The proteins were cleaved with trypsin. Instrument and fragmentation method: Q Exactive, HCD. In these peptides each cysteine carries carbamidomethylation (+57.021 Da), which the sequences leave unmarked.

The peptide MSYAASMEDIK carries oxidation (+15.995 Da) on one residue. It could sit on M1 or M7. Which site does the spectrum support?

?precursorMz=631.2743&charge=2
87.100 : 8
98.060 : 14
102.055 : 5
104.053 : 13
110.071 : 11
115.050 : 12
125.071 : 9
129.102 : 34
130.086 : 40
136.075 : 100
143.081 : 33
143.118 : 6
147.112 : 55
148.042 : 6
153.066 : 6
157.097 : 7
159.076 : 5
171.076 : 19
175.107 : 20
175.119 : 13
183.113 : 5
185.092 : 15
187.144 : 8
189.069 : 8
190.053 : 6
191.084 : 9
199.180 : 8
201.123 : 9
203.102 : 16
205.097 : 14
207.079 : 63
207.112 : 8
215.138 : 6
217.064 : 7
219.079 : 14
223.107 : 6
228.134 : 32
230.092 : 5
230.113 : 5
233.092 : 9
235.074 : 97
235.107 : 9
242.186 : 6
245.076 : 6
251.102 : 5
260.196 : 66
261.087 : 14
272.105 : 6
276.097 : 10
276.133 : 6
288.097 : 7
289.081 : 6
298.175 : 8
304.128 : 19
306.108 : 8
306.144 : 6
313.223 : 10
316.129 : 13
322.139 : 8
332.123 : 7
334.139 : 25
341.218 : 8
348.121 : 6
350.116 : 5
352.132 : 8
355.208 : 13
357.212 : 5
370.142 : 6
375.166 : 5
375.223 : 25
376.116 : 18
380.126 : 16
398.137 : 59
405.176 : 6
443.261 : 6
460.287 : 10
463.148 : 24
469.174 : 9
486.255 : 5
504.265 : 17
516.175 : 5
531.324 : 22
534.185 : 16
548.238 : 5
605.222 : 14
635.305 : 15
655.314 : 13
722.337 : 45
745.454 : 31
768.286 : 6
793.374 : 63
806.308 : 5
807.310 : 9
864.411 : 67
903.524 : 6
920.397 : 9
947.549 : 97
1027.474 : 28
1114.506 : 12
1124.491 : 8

Compatible with b2 at 235.074, y7 at 793.374 and y8 at 864.411: M1. Not compatible: M7. Assigned site M1: M(+15.99)SYAASMEDIK.

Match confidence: 99%
Fragment ions:
* 102.055 = E immonium
* 104.053 = M immonium
* 129.102 = y1-H2O
* 130.086 = y1-NH3
* 136.075 = Y immonium
* 143.081 = internal AA
* 147.112 = y1
* 159.076 = internal AS
* 171.076 = b2-CH4SO
* 191.084 = internal SM-CO
* 207.079 = a2
* 207.112 = internal YA-CO
* 217.064 = b2-H2O
* 219.079 = internal SM
* 223.107 = internal SY-CO
* 230.113 = internal AAS
* 233.092 = internal SY-H2O
* 235.074 = b2
* 235.107 = internal YA
* 242.186 = y2-H2O
* 245.076 = internal ED
* 251.102 = internal SY
* 260.196 = y2
* 304.128 = internal SYA-H2O
* 306.144 = internal YAA
* 322.139 = internal SYA
* 334.139 = b3-CH4SO
* 348.121 = internal SME
* 357.212 = y3-H2O
* 370.142 = a3
* 375.223 = y3
* 376.116 = internal MED
* 380.126 = b3-H2O
* 398.137 = b3
* 405.176 = b4-CH4SO
* 463.148 = internal SMED
* 469.174 = b4
* 486.255 = y4-H2O
* 504.265 = y4
* 635.305 = y5
* 722.337 = y6
* 793.374 = y7
* 864.411 = y8
* 1027.474 = y9
* 1114.506 = y10